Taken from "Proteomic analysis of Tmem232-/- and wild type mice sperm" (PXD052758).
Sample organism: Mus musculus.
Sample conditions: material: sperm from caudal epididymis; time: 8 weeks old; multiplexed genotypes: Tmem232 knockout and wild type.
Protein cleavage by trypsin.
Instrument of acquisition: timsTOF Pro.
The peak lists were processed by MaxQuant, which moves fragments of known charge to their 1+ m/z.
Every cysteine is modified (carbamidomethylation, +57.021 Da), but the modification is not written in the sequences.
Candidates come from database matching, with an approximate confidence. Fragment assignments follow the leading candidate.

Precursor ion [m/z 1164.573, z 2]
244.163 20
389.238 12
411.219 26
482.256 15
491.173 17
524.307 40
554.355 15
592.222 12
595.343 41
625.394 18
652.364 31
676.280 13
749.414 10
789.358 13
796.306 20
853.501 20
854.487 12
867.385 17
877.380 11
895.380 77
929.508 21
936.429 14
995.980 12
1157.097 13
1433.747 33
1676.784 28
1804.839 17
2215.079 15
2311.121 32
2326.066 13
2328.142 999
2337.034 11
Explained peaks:
y2	244.163
y6	676.280
y7	789.358
y8	936.429
y15	1676.784
y17	1804.839
y21	2215.079
b4	411.219
b5	524.307
b6	595.343
b7	652.364
b8	749.414
precursor	2328.142
Candidates: {"IPEALAGPPNDFGLFLSDDDPK": "probable, 90%"}
Modified residues: none
Molecular formula: C106H158N24O35
Calculated monoisotopic mass: 2327.1321 Da
Matched intensity: 77%
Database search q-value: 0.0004
Source protein: Talin-1 (Tln1, P26039)
Protein positions: 36-57
Residues the ladder does not order: P2-A4, P9-L14, S17-D20, P21-K22